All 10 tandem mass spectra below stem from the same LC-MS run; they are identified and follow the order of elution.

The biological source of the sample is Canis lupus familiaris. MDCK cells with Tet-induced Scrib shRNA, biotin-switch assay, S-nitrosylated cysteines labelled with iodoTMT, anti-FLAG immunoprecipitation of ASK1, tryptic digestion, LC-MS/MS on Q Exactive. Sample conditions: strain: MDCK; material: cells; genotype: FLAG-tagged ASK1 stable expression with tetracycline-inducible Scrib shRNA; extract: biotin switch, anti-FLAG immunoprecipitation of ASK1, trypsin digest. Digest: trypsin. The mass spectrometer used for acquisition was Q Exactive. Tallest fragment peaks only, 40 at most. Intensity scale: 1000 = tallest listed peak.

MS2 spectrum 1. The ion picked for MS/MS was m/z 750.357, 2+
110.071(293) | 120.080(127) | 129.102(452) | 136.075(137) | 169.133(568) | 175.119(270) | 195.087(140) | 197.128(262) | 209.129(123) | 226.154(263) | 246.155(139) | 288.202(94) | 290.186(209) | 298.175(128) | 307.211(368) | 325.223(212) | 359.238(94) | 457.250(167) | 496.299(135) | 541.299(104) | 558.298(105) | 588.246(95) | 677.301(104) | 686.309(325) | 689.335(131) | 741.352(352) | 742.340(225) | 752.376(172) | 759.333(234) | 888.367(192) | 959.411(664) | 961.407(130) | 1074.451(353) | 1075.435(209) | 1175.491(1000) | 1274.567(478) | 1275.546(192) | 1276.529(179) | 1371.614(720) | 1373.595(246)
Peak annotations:
175.12: y1 +R
246.16: y2 +A
359.24: y3 +L
496.30: y4 +H
759.33: y6 +NC[+45.9877]
888.37: y7 +E
959.41: y8 +A
1074.45: y9 +D
1175.49: y10 +T
588.25: y10++
1274.57: y11 +V
1371.61: y12 +P
686.31: y12++
226.15: b2 +KP
325.22: b3 +V
541.30: b5 +TD
677.30: y12-H2O++
209.13: b2-NH3
307.21: b3-H2O
741.35: parent-H2O++
169.13: internal PV-CO
197.13: internal PV
298.18: internal PVT
110.07: imm H
Best candidate: KPVTDAENC[+45.9877]HLAR (90%)

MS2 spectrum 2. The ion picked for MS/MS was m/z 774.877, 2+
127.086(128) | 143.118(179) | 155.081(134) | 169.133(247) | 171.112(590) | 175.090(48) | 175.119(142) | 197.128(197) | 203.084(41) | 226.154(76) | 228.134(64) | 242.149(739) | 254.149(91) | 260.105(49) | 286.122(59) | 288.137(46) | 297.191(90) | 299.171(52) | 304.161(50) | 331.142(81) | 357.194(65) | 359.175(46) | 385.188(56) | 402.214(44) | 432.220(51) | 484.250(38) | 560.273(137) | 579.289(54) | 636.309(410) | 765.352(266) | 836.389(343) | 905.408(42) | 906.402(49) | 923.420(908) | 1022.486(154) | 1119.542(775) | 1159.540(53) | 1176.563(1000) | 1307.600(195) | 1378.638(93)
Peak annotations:
175.12: y1 +R
304.16: y2 +E
432.22: y3 +Q
579.29: y4 +F
636.31: y5 +G
765.35: y6 +E
836.39: y7 +A
923.42: y8 +S
1022.49: y9 +V
1119.54: y10 +P
560.27: y10++
1176.56: y11 +G
1307.60: y12 +M
1378.64: y13 +A
171.11: b2 +VA
242.15: b3 +A
905.41: y8-H2O
1159.54: y11-NH3
143.12: a2
127.09: internal GP-CO
155.08: internal GP
169.13: internal PV-CO
175.09: internal AM-CO
197.13: internal PV
203.08: internal AM
254.15: internal GPV
260.11: internal AMG
286.12: internal MGP
331.14: internal AAMG
385.19: internal MGPV
Best candidate: VAAMGPVSAEGFQER (99%)
Formula: C66H105N19O22S; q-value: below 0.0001

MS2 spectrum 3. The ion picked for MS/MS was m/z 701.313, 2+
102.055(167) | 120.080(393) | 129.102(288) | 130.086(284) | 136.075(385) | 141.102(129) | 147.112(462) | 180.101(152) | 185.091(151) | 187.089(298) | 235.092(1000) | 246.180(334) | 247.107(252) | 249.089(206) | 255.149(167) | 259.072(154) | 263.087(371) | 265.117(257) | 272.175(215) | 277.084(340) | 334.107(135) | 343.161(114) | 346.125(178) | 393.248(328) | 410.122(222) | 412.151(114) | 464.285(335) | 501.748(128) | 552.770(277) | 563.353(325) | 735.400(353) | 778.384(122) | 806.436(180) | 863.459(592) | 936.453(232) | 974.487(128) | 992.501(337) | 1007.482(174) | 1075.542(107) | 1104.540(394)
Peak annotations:
147.11: y1 +K
246.18: y2 +V
393.25: y3 +F
464.29: y4 +A
563.35: y5 +V
735.40: y7 +GD
806.44: y8 +A
863.46: y9 +G
992.50: y10 +E
263.09: b2 +C[+45.9877]L
410.12: b3 +M[+15.9949]
129.10: y1-H2O
130.09: y1-NH3
974.49: y10-H2O
1075.54: y11-CH4SO
346.13: b3-CH4SO
235.09: a2
249.09: internal M[+15.9949]E-CO
259.07: internal M[+15.9949]E-H2O
277.08: internal M[+15.9949]E
334.11: internal M[+15.9949]EG
343.16: internal AGDV
102.06: imm E
120.08: imm F
Best candidate: C[+45.9877]LM[+15.9949]EGAGDVAFVK (90%)

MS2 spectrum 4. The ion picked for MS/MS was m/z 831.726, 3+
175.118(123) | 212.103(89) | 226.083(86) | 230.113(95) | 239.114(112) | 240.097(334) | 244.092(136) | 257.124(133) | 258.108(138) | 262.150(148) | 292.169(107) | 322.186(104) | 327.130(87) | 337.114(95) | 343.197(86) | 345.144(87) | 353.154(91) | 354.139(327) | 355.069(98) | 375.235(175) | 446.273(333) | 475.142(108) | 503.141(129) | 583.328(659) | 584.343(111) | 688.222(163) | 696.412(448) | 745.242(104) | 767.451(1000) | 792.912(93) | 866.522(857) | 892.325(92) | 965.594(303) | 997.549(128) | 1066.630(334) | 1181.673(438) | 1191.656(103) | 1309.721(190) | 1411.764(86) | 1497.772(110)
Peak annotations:
175.12: y1 +R
262.15: y2 +S
375.24: y3 +L
446.27: y4 +A
583.33: y5 +H
292.17: y5++
696.41: y6 +L
767.45: y7 +A
866.52: y8 +V
965.59: y9 +V
1066.63: y10 +T
1181.67: y11 +D
1309.72: y12 +Q
792.91: y15++ +SST
257.12: b2 +QQ
239.11: b2-H2O
240.10: b2-NH3
353.15: b3-H2O
354.14: b3-NH3
503.14: b4-NH3
688.22: b6-NH3
745.24: b7-NH3
212.10: internal TQ-H2O
230.11: internal TQ
244.09: internal QD
322.19: internal ALH
Best candidate: QQNC[+45.9877]QGGFSSTQDTVVALHALSR (90%)

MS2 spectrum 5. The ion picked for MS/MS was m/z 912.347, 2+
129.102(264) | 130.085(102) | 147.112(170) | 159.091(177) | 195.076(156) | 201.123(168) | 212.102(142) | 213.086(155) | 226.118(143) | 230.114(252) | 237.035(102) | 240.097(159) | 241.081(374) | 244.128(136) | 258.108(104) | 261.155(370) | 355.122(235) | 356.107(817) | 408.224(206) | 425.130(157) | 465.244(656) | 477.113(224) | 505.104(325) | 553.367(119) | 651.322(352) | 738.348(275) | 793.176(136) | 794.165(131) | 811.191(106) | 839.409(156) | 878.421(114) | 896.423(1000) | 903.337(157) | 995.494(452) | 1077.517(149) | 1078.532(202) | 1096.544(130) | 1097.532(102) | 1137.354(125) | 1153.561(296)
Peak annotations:
147.11: y1 +K
261.16: y2 +N
408.22: y3 +F
465.24: y4 +G
651.32: y5 +W
738.35: y6 +S
839.41: y7 +T
896.42: y8 +G
995.49: y9 +V
1096.54: y10 +T
1153.56: y11 +G
258.11: b2 +QE
129.10: y1-H2O
130.09: y1-NH3
244.13: y2-NH3
878.42: y8-H2O
1078.53: y10-H2O
240.10: b2-H2O
241.08: b2-NH3
355.12: b3-H2O
356.11: b3-NH3
505.10: b4-NH3
811.19: b7-H2O
230.11: a2
903.34: parent-H2O++
201.12: internal TV
159.09: imm W
Best candidate: QEDC[+45.9877]C[+45.9877]GTVGTSWGFNK (90%)

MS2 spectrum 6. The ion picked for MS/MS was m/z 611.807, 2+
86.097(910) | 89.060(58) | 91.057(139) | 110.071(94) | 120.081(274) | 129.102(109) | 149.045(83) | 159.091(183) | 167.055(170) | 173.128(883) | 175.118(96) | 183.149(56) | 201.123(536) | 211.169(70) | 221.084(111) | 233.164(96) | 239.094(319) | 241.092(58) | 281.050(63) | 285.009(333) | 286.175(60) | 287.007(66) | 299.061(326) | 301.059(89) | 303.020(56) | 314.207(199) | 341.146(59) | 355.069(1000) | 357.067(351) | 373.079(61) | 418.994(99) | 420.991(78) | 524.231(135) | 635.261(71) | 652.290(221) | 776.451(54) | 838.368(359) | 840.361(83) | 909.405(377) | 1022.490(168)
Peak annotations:
175.12: y1 +R
524.23: y4 +C[+45.9877]LS
652.29: y5 +Q
838.37: y6 +W
909.41: y7 +A
1022.49: y8 +L
201.12: b2 +SL
314.21: b3 +L
635.26: y5-NH3
173.13: a2
86.10: imm L/I
159.09: imm W
Best candidate: SLLAWQC[+45.9877]LSR (90%)

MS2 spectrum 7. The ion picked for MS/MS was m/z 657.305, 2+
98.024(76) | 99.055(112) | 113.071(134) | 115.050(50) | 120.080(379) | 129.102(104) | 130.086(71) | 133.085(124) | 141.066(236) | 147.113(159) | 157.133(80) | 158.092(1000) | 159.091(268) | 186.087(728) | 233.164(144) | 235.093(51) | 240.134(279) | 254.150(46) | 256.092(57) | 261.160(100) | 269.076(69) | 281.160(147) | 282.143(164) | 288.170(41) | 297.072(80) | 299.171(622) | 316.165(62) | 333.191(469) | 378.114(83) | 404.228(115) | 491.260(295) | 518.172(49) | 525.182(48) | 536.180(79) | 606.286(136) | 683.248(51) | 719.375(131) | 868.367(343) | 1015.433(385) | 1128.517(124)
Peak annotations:
147.11: y1 +K
333.19: y2 +W
404.23: y3 +A
491.26: y4 +S
606.29: y5 +D
719.38: y6 +L
868.37: y7 +C[+45.9877]
1015.43: y8 +F
1128.52: y9 +L
186.09: b2 +NA
299.17: b3 +L
129.10: y1-H2O
130.09: y1-NH3
316.17: y2-NH3
281.16: b3-H2O
282.14: b3-NH3
158.09: a2
233.16: internal LF-CO
261.16: internal LF
269.08: internal FC[+45.9877]-CO
297.07: internal FC[+45.9877]
378.11: internal C[+45.9877]LD
525.18: internal FC[+45.9877]LD
120.08: imm F
159.09: imm W
Best candidate: NALFC[+45.9877]LDSAWK (90%)

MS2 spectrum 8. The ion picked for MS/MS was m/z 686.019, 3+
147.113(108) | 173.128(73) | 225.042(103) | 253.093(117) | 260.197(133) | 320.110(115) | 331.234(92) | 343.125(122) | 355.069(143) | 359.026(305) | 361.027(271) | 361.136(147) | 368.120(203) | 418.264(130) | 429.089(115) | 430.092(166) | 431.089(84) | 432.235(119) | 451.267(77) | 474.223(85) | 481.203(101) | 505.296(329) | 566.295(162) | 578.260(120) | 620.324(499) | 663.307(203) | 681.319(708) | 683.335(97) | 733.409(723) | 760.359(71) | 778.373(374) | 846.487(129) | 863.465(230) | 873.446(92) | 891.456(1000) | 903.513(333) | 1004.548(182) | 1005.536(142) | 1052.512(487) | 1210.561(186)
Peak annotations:
147.11: y1 +K
260.20: y2 +L
331.23: y3 +A
418.26: y4 +S
505.30: y5 +S
620.32: y6 +D
733.41: y7 +L
846.49: y8 +L
903.51: y9 +G
1052.51: y10 +C[+45.9877]
451.27: b4
566.30: b5 +D
681.32: b6 +D
778.37: b7 +P
891.46: b8 +L
1004.55: b9 +L
1210.56: b11 +C[+45.9877]G
663.31: b6-H2O
760.36: b7-H2O
873.45: b8-H2O
173.13: a2
863.47: a8
253.09: internal HD
320.11: internal LC[+45.9877]G
361.14: internal DSSA
368.12: internal HDD
481.20: internal LHDD
Best candidate: SLLHDDPLLC[+45.9877]GLLDSSALK (90%)

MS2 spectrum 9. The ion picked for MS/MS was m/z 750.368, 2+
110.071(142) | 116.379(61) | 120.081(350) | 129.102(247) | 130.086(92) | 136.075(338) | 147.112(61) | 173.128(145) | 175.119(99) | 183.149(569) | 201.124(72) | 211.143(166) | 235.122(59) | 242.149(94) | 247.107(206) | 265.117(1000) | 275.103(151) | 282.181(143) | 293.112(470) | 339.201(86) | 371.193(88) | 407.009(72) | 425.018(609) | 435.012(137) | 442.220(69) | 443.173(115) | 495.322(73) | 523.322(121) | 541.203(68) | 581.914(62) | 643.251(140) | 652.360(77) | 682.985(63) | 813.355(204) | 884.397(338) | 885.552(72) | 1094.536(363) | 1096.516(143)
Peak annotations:
147.11: y1 +K
443.17: y3 +FC[+45.9877]
643.25: y5 +AE
813.36: y7 +GL
884.40: y8 +A
1094.54: y10 +PI
293.11: b2 +EY
129.10: y1-H2O
130.09: y1-NH3
275.10: b2-H2O
265.12: a2
183.15: internal LP-CO
211.14: internal LP
242.15: internal IAG
282.18: internal PIA
339.20: internal PIAG
371.19: internal GLAE
523.32: internal PIAGLA
120.08: imm F
136.08: imm Y
Best candidate: EYLPIAGLAEFC[+45.9877]K (90%)

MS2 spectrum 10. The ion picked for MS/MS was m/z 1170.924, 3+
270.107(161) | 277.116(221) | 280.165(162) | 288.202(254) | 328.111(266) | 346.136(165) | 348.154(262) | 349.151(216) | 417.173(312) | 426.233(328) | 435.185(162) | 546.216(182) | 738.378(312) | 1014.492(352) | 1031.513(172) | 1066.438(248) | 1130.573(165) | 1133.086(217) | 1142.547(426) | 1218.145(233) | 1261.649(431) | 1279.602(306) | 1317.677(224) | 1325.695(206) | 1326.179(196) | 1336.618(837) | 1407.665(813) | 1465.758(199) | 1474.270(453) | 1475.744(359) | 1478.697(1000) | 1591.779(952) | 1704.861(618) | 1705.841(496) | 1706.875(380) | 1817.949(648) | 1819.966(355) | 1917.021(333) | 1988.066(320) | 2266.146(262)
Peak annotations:
288.20: y2 +LR
738.38: y6
1014.49: y8 +FE
1142.55: y9 +Q
1279.60: y10 +H
1336.62: y11 +G
1407.67: y12 +A
1478.70: y13 +A
1591.78: y14 +L
1704.86: y15 +L
1817.95: y16 +L
1917.02: y17 +V
1988.07: y18 +A
1133.09: y20++ +NY
1218.15: y22++ +GI
1261.65: y23++ +S
1325.70: y24++ +Q
1474.27: y27++ +PSL
348.15: b3 +AFE
435.19: b4 +S
1465.76: y27-NH3++
417.17: b4-H2O
546.22: b5-H2O
277.12: internal FE
349.15: internal NYA
426.23: internal PSLQ
Best candidate: AFESEPSLQSGINYAVLLLAAGHQFESSFELR (99%)
Formula: C159H240N40O50; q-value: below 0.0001